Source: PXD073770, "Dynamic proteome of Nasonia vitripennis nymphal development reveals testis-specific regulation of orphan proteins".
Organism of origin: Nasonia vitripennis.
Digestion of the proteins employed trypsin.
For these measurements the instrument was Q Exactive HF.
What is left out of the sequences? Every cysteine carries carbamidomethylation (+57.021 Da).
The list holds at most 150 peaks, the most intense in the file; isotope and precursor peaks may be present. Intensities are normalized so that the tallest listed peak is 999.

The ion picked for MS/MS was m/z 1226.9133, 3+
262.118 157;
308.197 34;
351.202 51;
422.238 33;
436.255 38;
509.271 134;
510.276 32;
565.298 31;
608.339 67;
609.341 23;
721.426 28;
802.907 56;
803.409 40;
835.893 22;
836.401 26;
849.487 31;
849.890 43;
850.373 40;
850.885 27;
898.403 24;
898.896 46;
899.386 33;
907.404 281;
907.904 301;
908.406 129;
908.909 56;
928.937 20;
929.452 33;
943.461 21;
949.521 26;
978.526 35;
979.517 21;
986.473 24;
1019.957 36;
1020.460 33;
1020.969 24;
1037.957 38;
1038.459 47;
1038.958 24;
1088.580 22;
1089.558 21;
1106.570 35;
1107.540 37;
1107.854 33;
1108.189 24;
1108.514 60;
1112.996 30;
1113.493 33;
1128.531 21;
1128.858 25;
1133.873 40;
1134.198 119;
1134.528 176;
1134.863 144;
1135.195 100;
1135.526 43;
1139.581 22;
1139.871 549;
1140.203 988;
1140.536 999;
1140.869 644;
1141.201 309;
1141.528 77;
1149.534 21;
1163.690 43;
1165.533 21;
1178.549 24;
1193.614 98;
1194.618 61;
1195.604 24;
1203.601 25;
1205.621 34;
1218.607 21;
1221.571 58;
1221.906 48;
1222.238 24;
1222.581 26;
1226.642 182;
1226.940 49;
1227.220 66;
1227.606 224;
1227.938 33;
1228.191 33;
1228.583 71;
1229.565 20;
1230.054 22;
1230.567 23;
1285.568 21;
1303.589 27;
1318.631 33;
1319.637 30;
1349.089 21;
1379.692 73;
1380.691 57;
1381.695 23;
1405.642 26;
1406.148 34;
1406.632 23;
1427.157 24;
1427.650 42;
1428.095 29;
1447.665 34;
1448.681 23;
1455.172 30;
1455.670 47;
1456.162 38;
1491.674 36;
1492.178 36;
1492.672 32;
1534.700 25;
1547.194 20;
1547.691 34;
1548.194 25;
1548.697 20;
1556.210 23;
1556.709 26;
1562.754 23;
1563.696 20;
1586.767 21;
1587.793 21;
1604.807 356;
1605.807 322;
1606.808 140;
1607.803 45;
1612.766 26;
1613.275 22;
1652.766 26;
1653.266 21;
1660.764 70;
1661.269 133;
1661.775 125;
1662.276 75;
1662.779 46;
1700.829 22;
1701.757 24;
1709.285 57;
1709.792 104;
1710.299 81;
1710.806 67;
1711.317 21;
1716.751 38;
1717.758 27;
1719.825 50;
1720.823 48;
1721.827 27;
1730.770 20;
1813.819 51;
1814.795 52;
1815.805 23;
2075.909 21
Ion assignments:
mz,ion
351.20,y3 +GFK
422.24,y4 +A
509.27,y5 +S
608.34,y6 +V
721.43,y7 +I
849.49,y8 +Q
978.53,y9 +E
1106.57,y10 +Q
1193.61,y11 +S
1379.69,y12 +W
1604.81,y14 +PQ
802.91,y14++
1719.83,y15 +D
928.94,y16++ +H
1229.57,y21++
1427.16,y24++ +TFF
1491.67,y25++ +E
1660.76,y28++ +PLQ
1709.29,y29++ +P
1139.87,y29+++
262.12,b2 +FN
1037.96,b17++
1088.58,y10-H2O
1089.56,y10-NH3
1587.79,y14-NH3
1547.19,y26-NH3++
308.20,internal-PPL
436.26,internal-PPLQ
565.30,internal-PPLQE
510.28,y5 isotope
609.34,y6 isotope
803.41,y14++ isotope
1038.46,b17++ isotope
1038.96,b17++ 2nd isotope
1140.20,y29+++ isotope
1140.54,y29+++ 2nd isotope
1140.87,y29+++ 3rd isotope
1194.62,y11 isotope
1380.69,y12 isotope
1381.70,y12 2nd isotope
1427.65,y24++ isotope
1492.18,y25++ isotope
1492.67,y25++ 2nd isotope
1547.69,y26-NH3++ isotope
1548.19,y26-NH3++ 2nd isotope
1548.70,y26-NH3++ 3rd isotope
1605.81,y14 isotope
1606.81,y14 2nd isotope
1607.80,y14 3rd isotope
1661.27,y28++ isotope
1661.78,y28++ 2nd isotope
1662.28,y28++ 3rd isotope
1709.79,y29++ isotope
1710.30,y29++ 2nd isotope
1710.81,y29++ 3rd isotope
1720.82,y15 isotope
1721.83,y15 2nd isotope
Ranking:
  FNPPLQETFFKDDENHDPQWSQEQIVSAGFK: 0.99
Elemental formula: C167H236N42O53
Calculated mass: 3677.7063 Da
Share of listed intensity explained: 59%
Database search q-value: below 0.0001
From protein: PurE domain-containing protein (100122105, A0A7M7G957)
Position in protein: 118-148
Taxon: Nasonia vitripennis
Observed mass: 3677.718 Da
Order not shown by the fragments: F1-N2, P4-Q6, T8-F10, K11-N15, P18-Q19, G29-K31